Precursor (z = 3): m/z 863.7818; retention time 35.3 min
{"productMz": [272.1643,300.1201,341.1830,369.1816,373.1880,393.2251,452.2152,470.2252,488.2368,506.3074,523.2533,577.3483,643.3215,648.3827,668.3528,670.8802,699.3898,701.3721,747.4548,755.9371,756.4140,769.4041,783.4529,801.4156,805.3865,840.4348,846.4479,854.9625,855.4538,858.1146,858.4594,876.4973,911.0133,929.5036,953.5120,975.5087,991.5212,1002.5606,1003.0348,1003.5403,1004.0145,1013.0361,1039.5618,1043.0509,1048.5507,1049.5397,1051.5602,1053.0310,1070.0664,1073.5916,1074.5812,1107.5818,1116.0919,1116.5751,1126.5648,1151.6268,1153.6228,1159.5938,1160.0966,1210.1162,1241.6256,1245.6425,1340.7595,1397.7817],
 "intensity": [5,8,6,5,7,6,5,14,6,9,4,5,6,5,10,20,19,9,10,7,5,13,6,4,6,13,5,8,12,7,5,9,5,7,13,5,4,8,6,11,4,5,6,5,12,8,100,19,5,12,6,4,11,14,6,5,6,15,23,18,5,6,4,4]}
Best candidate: VATSEPFQPLRDSLGDEGALAFIR
Conf.: very strong, 98%
Chemical formula: C115H181N31O37; Calculated monoisotopic mass: 2588.3235 Da; Mass error: +0.0 ppm; Matched intensity: 47%; Bond coverage: 12 of 23; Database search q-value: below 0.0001; From protein: AMP-dependent synthetase (BHS09_07550, A0AAE6KR34); Taxon: Myxococcus xanthus; Measured neutral mass: 2588.324 Da
Peak labels: 506.3074 y4+ | 747.4548 y7+ | 876.4973 y8+ | 991.5212 y9+ | 1048.5507 y10+ | 929.5036 y17++ | 1003.0348 y18++ | 1051.5602 y19++ | 1116.0919 y20++ | 1159.5938 y21++ | 1210.1162 y22++ | 1245.6425 y23++ | 272.1643 b3+ | 488.2368 b5+ | 1043.0509 y19-NH3++ | 1107.5818 y20-NH3++ | 341.1830 b4-H2O+ | 470.2252 b5-H2O+ | 858.1146 precursor-NH3+++ | 373.1880 int. PFQ | 1003.5403 y18++ 13C | 1160.0966 y21++ 13C

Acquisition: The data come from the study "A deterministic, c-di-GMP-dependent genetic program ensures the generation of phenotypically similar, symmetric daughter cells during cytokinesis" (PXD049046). Source species: Myxococcus xanthus. Sample conditions: material: cells; treatment: biotin 100 µM and cephalexin 35 µg/ml; time: 4 h; medium: 1% CTT liquid medium; extract: streptavidin enrichment of biotinylated proteins, on-bead tryptic digest. The enzyme used for digestion was trypsin. Run on Orbitrap Exploris 480, fragmented with HCD.